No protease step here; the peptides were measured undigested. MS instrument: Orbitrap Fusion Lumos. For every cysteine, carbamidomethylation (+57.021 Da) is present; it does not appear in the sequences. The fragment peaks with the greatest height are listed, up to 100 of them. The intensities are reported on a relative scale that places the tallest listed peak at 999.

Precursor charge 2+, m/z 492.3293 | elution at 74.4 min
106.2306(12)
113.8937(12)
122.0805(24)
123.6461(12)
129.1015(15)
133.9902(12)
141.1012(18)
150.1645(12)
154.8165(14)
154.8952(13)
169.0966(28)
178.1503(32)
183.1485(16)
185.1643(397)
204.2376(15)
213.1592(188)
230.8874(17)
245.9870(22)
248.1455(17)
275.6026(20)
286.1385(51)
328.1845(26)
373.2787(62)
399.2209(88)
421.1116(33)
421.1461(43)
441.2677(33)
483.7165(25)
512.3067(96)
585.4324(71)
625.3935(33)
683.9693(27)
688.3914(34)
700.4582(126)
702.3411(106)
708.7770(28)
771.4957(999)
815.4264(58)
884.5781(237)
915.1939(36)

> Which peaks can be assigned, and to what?
771.4957 y7; 185.1643 a2; 884.5781 y8; 213.1592 b2; 700.4582 y6; 399.2209 b4; 585.4324 y5; 373.2787 y3; 286.1385 int. ADV; 441.2677 int. DVIL; 328.1845 int. DVI; 129.1015 y1-H2O

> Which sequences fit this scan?
VLADVILLK 99%